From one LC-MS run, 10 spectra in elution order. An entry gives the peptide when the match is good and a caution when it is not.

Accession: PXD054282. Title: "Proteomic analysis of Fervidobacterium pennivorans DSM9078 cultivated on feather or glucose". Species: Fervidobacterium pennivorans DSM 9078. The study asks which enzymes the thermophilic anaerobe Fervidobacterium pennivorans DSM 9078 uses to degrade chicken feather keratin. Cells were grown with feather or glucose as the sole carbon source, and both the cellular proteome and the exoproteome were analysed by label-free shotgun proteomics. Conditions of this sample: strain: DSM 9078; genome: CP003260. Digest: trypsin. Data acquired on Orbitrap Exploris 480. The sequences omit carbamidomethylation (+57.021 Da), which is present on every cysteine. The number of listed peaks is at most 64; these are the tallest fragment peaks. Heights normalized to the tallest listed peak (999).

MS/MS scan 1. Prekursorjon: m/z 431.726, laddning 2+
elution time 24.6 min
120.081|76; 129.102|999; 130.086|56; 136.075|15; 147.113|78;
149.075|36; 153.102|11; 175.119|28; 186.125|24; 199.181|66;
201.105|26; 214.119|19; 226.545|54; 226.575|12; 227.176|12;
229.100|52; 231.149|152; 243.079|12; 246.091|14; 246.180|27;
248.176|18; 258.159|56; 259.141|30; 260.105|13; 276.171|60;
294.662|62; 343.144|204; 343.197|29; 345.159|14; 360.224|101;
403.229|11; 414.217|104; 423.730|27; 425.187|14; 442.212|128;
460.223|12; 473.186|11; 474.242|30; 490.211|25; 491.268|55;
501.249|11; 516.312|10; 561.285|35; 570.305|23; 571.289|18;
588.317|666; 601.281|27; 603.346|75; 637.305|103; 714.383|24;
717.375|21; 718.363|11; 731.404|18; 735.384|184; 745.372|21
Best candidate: MQSIVER - 0.90
PTMs: none
Species: Fervidobacterium pennivorans
Measured neutral mass: 861.437 Da
Peaks accounted for: 175.119 is y1, 243.079 is b2-NH3, 260.105 is b2, 403.229 is y3, 442.212 is b4-H2O, 460.223 is b4, 516.312 is y4, 603.346 is y5, 714.383 is y6-NH3, 731.404 is y6
Looks chimeric with: KFPMNVK [z=2] - 147.113 is y1, 246.180 is y2, 276.171 is b2, 360.224 is y3, 588.317 is y5, 717.375 is b6, 735.384 is y6

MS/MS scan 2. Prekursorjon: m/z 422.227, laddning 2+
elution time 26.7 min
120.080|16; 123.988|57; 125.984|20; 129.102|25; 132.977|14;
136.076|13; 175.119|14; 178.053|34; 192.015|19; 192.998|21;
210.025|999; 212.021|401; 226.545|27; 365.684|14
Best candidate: LPEDIEK - 0.60; else anything else - 0.40
Measured neutral mass: 842.439 Da
Peaks accounted for: 129.102 is y1-H2O, 365.684 is y6++

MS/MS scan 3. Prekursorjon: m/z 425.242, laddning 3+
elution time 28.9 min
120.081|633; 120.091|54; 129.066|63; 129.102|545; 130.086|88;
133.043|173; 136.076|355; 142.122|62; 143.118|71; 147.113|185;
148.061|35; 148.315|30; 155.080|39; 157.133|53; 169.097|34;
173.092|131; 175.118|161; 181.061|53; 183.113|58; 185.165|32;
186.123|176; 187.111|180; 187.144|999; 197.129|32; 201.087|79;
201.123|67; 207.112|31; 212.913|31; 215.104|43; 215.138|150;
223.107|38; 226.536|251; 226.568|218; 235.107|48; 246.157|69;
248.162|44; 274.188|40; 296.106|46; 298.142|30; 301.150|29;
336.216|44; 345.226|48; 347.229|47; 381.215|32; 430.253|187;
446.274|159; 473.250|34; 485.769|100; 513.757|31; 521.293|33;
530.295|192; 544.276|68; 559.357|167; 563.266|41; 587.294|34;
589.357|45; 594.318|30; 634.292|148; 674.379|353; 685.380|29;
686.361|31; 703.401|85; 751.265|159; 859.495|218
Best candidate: TIAEGKDLTAVR - 0.99
PTMs: none
Species: Fervidobacterium pennivorans
Measured neutral mass: 1272.704 Da
Peaks accounted for: 175.118 is y1, 187.144 is a2, 197.129 is b2-H2O, 215.138 is b2, 274.188 is y2, 301.150 is int(GKD), 345.226 is y3, 430.253 is y8++, 446.274 is y4, 485.769 is y9-H2O++, 521.293 is y10-H2O++, 530.295 is y10++, 559.357 is y5, 674.379 is y6, 859.495 is y8

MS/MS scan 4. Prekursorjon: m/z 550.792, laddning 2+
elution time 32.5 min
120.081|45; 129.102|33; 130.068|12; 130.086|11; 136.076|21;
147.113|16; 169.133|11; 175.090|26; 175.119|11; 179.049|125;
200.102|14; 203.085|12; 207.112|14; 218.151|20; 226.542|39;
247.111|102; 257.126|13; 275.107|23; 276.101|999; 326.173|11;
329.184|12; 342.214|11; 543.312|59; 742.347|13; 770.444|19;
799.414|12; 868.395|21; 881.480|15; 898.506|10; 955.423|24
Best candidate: MAQNLPVEAK - 0.90
PTMs: none
Species: Fervidobacterium pennivorans
Measured neutral mass: 1099.569 Da
Peaks accounted for: 129.102 is y1-H2O, 130.086 is y1-NH3, 147.113 is y1, 175.090 is a2, 203.085 is b2, 218.151 is y2, 329.184 is y3-H2O, 543.312 is y5, 770.444 is y7, 881.480 is y8-NH3, 898.506 is y8

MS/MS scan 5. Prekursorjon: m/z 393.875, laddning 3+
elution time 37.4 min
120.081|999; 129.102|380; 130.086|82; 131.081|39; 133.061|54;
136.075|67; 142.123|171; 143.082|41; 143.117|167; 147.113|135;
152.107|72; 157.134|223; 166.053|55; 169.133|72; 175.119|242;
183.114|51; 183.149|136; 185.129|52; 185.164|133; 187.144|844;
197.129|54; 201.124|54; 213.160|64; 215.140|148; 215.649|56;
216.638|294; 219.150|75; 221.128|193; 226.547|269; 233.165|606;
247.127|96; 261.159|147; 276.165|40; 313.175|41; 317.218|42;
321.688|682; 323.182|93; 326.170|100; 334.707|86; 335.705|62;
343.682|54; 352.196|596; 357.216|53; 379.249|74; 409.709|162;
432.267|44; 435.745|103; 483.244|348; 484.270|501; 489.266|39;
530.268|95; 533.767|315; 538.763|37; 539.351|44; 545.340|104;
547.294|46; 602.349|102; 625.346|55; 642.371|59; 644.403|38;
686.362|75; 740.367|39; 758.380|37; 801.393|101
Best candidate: LTFDGVDTRR - 0.99
PTMs: none
Species: Fervidobacterium pennivorans
Measured neutral mass: 1178.603 Da
Peaks accounted for: 120.081 is imm F, 175.119 is y1, 187.144 is a2, 197.129 is b2-H2O, 215.140 is b2, 216.638 is y3++, 343.682 is y6-NH3++, 352.196 is y6++, 409.709 is y7++, 432.267 is y3, 483.244 is y8++, 530.268 is y4-NH3, 533.767 is y9++, 547.294 is y4, 686.362 is y6-NH3, 801.393 is y7-NH3

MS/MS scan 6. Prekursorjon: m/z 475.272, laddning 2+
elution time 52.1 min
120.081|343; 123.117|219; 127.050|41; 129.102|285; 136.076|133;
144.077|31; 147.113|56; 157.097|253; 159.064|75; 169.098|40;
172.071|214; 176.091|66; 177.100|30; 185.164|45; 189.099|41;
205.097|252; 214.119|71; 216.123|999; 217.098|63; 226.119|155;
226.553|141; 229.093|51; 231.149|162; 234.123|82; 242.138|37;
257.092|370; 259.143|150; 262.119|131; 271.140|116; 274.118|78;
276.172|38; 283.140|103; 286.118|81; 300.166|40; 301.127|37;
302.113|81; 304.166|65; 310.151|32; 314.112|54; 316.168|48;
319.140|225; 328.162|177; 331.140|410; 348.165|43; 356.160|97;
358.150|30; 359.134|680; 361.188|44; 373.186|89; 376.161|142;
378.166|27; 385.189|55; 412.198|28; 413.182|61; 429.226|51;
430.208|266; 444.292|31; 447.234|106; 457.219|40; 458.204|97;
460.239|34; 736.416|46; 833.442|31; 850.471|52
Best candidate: VNTFELVK - 0.90
PTMs: none
Species: Fervidobacterium pennivorans
Measured neutral mass: 948.529 Da
Peaks accounted for: 120.081 is imm F, 129.102 is y1-H2O, 147.113 is y1, 214.119 is b2, 736.416 is y6, 833.442 is y7-NH3, 850.471 is y7

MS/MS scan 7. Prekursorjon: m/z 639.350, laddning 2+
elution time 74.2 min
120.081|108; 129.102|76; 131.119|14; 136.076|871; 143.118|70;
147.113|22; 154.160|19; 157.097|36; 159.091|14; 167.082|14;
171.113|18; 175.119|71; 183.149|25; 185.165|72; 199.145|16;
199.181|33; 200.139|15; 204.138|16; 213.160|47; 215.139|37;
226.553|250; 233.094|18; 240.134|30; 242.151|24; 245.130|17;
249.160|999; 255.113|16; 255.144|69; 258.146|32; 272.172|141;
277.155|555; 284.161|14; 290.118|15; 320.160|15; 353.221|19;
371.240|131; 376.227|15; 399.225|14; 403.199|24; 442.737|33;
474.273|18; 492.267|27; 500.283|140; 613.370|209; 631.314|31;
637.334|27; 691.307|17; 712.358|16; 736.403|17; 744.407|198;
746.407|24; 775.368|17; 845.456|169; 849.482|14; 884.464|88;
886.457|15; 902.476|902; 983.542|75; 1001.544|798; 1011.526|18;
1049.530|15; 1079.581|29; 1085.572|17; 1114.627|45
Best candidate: YLVGTMIEVPR - 0.99
PTMs: none
Species: Fervidobacterium pennivorans
Measured neutral mass: 1276.685 Da
Peaks accounted for: 129.102 is int(VG-CO), 136.076 is imm Y, 157.097 is int(VG), 175.119 is y1, 185.165 is int(LV-CO), 213.160 is int(LV), 233.094 is int(TM), 240.134 is int(VGT-H2O), 245.130 is int(MI), 249.160 is a2, 255.144 is y2-NH3, 258.146 is int(VGT), 272.172 is y2, 277.155 is b2, 290.118 is int(GTM), 371.240 is y3, 376.227 is b3, 403.199 is int(GTMI), 442.737 is y8-H2O++, 492.267 is y9-H2O++, 500.283 is y4, 613.370 is y5, 744.407 is y6, 845.456 is y7, 884.464 is y8-H2O, 902.476 is y8, 983.542 is y9-H2O, 1001.544 is y9, 1085.572 is b10-H2O, 1114.627 is y10

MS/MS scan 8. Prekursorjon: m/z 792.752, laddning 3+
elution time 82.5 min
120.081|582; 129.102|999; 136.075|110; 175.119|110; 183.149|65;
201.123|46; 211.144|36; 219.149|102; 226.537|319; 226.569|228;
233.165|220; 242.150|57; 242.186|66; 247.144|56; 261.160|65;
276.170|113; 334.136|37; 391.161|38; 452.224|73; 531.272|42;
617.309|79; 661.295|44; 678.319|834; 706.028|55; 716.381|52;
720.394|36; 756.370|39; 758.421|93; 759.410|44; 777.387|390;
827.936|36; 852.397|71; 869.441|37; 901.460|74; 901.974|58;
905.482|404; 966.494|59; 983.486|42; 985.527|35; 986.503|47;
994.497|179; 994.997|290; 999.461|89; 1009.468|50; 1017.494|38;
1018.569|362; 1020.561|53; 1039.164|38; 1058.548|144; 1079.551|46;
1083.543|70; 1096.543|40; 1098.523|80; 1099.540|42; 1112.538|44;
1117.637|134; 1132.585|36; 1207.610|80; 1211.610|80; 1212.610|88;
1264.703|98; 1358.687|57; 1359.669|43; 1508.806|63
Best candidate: IFKGEFFNEFVIKVPENYR - 0.99
PTMs: none
Species: Fervidobacterium pennivorans
Measured neutral mass: 2375.234 Da
Peaks accounted for: 120.081 is imm F, 136.075 is imm Y, 175.119 is y1, 219.149 is int(FV-CO), 233.165 is a2, 242.186 is int(IK), 247.144 is int(FV), 261.160 is b2, 276.170 is int(FK), 391.161 is int(FNE), 452.224 is y3, 661.295 is y5-NH3, 678.319 is y5, 706.028 is y17+++, 777.387 is y6, 827.936 is y13++, 869.441 is b7, 901.460 is y14++, 905.482 is y7, 983.486 is b8, 994.497 is y16++, 994.997 is y16++ M+1, 1018.569 is y8, 1058.548 is y17++, 1112.538 is b9, 1117.637 is y9, 1264.703 is y10, 1358.687 is b11

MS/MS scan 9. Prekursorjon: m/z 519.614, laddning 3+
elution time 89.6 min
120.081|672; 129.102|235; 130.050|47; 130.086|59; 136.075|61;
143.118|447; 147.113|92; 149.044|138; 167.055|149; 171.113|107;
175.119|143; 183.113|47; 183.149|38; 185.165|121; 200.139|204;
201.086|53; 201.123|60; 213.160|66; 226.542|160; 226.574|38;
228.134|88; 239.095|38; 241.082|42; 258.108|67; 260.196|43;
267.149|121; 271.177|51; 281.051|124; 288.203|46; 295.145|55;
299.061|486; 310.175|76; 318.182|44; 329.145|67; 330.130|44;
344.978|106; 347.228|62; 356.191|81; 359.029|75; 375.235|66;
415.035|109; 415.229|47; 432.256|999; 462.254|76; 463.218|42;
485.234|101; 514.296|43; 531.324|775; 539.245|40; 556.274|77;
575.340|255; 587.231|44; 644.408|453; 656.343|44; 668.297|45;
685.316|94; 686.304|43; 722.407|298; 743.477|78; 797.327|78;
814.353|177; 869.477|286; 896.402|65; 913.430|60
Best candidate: NLQEAEEVLVGSLR - 0.99
PTMs: none
Species: Fervidobacterium pennivorans
Measured neutral mass: 1555.820 Da
Peaks accounted for: 175.119 is y1, 183.113 is int(SL-H2O), 185.165 is int(VL-CO), 200.139 is a2, 201.086 is int(EA), 201.123 is int(SL), 213.160 is int(VL), 228.134 is b2, 258.108 is int(QE), 271.177 is y2-NH3, 288.203 is y2, 329.145 is int(QEA), 330.130 is int(EAE), 356.191 is b3, 375.235 is y3, 415.229 is y4-NH3, 432.256 is y4, 485.234 is b4, 514.296 is y5-NH3, 531.324 is y5, 539.245 is b5-NH3, 556.274 is b5, 644.408 is y6, 656.343 is y12-H2O++, 685.316 is b6, 743.477 is y7, 797.327 is b7-NH3, 814.353 is b7, 896.402 is b8-NH3, 913.430 is b8
Looks chimeric with: GLFFIDSIK [z=2] - 147.113 is y1, 171.113 is b2, 260.196 is y2, 318.182 is b3, 347.228 is y3, 462.254 is y4, 575.340 is y5, 722.407 is y6, 869.477 is y7

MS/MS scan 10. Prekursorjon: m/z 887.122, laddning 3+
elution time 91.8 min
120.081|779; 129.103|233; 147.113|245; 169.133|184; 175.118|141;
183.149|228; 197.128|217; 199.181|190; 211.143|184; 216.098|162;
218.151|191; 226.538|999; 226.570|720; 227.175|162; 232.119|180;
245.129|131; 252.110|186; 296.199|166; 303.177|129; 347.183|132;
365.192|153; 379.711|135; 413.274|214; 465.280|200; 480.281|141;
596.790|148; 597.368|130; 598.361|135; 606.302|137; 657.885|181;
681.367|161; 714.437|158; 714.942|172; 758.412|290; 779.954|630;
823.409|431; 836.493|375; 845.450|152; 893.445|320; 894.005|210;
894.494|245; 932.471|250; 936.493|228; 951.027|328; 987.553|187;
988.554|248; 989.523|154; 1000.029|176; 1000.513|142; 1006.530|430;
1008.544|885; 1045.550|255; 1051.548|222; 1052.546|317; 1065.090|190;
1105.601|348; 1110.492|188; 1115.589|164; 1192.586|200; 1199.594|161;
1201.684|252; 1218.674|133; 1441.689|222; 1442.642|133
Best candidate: HNLPFVDIFDENIVINENGGKFK - 0.90
PTMs: none
Species: Fervidobacterium pennivorans
Measured neutral mass: 2658.344 Da
Peaks accounted for: 120.081 is imm F, 129.103 is y1-H2O, 147.113 is y1, 252.110 is b2, 347.183 is b3-H2O, 365.192 is b3, 823.409 is b7, 893.445 is y8, 932.471 is b16-NH3++, 936.493 is b8, 1006.530 is y9, 1105.601 is y10, 1218.674 is y11, 1441.689 is b12